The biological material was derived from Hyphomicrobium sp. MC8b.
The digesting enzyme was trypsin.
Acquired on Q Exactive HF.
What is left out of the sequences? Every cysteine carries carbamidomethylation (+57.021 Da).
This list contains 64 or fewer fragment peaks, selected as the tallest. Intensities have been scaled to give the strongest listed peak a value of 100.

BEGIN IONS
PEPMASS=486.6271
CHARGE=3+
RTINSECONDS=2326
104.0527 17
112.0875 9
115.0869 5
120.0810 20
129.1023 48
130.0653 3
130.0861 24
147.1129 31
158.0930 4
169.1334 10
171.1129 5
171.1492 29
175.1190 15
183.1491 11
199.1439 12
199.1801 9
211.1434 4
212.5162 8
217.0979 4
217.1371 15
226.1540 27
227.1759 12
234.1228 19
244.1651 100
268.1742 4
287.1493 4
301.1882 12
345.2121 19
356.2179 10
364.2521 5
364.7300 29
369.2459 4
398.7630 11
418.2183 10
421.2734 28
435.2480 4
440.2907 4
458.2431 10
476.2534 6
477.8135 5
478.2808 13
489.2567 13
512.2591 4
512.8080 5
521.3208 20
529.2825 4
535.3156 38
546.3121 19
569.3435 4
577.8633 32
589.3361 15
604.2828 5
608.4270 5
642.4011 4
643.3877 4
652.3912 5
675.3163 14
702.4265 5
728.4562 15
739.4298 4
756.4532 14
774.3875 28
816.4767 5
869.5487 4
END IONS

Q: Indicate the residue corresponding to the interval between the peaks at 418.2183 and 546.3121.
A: It works out to 128.0938, which fits lysine (K) (residue mass 128.0950).

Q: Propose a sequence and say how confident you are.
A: NFRKPLILMTPK
Probability: 99%

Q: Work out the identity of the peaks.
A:
mz,ion
104.0527,Imm-M
112.0875,Imm-R-NH3
120.0810,Imm-F
129.1023,y1-H2O
130.0861,y1-NH3
147.1129,y1
226.1540,y2-H2O
234.1228,a2
244.1651,y2
345.2121,y3
418.2183,b3
458.2431,y4-H2O
476.2534,y4
529.2825,b4-NH3
546.3121,b4
589.3361,y5
702.4265,y6
728.4562,a6
739.4298,b6-NH3
756.4532,b6